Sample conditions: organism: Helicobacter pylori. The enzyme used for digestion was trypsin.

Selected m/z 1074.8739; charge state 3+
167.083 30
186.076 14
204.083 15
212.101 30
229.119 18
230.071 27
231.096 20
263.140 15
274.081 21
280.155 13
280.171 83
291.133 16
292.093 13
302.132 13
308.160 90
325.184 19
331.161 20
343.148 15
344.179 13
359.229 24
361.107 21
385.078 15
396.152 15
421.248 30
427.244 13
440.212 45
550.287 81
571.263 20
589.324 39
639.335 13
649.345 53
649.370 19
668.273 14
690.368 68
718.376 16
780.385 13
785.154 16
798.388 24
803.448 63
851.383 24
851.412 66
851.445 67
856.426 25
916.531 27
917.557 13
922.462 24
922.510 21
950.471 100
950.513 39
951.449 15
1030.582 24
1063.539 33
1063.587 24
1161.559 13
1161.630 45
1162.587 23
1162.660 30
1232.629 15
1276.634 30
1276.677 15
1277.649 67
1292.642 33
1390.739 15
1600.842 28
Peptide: [Carbamidomethyl]-HLIEVSDVINDTTQPNLDMNLLTTEIAR (confidence 60%); or H[Carbamidomethyl]LIEVSDVINDTTQPNLDMNLLTTEIAR (confidence 10%); or anything else (confidence 30%)
Localization is not certain.
Observed mass: 3221.600 Da
Fragment matches, taking the likeliest candidate:
  280.171 a2
  302.132 int(VSD)
  325.184 b5 2+
  331.161 int(TTQ)
  344.179 int(TEI)
  421.248 b3
  440.212 int(PNLD)
  550.287 b4
  589.324 y5
  649.370 b5
  690.368 y6
  718.376 b6-H2O
  803.448 y7
  851.412 b7
  856.426 y15-NH3 2+
  916.531 y8
  950.513 b8
  1030.582 y9
  1063.587 b9
  1161.630 y10
  1276.677 y11
  1292.642 b11
  1600.842 y14